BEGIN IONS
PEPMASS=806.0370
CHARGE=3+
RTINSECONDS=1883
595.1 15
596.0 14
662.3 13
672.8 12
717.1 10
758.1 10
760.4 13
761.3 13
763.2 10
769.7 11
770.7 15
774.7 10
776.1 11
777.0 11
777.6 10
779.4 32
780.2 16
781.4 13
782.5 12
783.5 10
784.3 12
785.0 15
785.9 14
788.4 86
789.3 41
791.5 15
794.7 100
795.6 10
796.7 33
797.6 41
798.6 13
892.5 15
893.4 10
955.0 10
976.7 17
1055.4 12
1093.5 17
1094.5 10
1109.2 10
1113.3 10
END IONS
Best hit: QAQHTLKDC[Carbamidomethyl]LQNSLC[Carbamidomethyl]EAEDR (probable, 90%)
Modifications: carbamidomethylation on C9 and carbamidomethylation on C15 | Theoretical neutral mass: 2415.0907 Da | Precursor error: -0.6 ppm | Share of listed intensity explained: 20% | Cleavages seen: 5 of 19 | Measured neutral mass: 2415.089 Da
Assignments: 662.3: b11^2 or b6-NH3; 763.2: b13^2; 779.4: y6; 780.2: y6 isotope; 892.5: y7; 893.4: y7 isotope; 976.7: y16^2; 1093.5: y9; 1094.5: y9 isotope; 1109.2: y18^2

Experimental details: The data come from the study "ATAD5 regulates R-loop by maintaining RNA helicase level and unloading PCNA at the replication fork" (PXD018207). Source species: Homo sapiens. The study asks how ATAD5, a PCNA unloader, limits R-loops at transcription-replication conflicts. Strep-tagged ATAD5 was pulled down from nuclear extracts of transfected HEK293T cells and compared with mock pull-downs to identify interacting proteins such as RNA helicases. Sample conditions: strain: HEK293T; material: nuclear extract; extract: Strep-Tactin pull-down. The digestion used trypsin. Acquired on Orbitrap Fusion Lumos with CID. Fragments were measured at unit resolution, so match them within 0.5 m/z.